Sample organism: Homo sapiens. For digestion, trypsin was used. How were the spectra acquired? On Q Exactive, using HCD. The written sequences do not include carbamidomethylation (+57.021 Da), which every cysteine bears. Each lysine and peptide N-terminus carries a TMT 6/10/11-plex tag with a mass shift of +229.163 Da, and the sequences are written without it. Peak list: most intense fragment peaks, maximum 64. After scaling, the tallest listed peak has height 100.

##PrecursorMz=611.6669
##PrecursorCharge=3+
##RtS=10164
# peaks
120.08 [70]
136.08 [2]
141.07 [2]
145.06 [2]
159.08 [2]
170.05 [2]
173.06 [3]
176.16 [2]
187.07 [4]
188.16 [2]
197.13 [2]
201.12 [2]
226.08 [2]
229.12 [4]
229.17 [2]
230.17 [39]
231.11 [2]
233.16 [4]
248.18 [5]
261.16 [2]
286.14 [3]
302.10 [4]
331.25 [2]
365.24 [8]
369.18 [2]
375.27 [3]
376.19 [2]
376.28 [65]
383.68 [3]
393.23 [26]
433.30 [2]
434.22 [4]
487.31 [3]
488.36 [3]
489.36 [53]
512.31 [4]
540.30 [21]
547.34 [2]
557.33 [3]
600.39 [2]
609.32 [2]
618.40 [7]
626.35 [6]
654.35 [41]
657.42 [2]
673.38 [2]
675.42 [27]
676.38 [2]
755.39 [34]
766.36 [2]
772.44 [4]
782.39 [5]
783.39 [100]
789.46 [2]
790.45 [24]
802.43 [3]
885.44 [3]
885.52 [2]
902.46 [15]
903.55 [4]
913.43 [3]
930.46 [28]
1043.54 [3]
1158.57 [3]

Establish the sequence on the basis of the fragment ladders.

The neutral mass calculated from the precursor m/z 611.6669 and charge 3+ is 1831.979 Da.

Reading from the C-terminal end, the y series starts at water plus a proton (19.018):
y1 376.28: +357.26 = K(+229.16)
y2 489.36: +113.08 = L/I
y3 618.40: +129.04 = E
y4 675.42: +57.02 = G
y5 790.45: +115.03 = D
Final y -> MH+: 1042.54 = an unassigned stretch

b series from the N-terminal end, starting value H+ (1.007):
b1 393.23: +392.22 = Y with the terminal +229.16
b2 540.30: +147.07 = F
b3 654.35: +114.05 = N
b4 783.39: +129.04 = E
b5 930.46: +147.07 = F
b6 1043.54: +113.08 = L/I
b7 1158.57: +115.03 = D

Calculated mass 1831.976 Da; matched peptide YFNEFLDGELK. Note that the steps do not separate L from I.

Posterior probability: 99%
Annotation: b4+ = 783.39; imm(F) = 120.08; y1+ = 376.28; y2+ = 489.36; b3+ = 654.35; whole tag = 230.17; a4+ = 755.39; b5+ = 930.46; y4+ = 675.42; b1+ = 393.23; y5+ = 790.45; b2+ = 540.30; a5+ = 902.46; a1+ = 365.24; y3+ = 618.40; a3+ = 626.35; int(FL-CO) = 233.16; y5-H2O+ = 772.44; int(LD) = 229.12; a2+ = 512.31; int(GE) = 187.07; int(DGE) = 302.10; int(DG) = 173.06; b5-NH3+ = 913.43; b7+ = 1158.57; b6+ = 1043.54; int(LDG) = 286.14; imm(Y) = 136.08; y3-H2O+ = 600.39; y4-H2O+ = 657.42; int(GE-CO) = 159.08; b4-NH3+ = 766.36; int(DG-CO) = 145.06; int(FLD) = 376.19; int(LD-CO) = 201.12; int(FL) = 261.16; y6-H2O+ = 885.52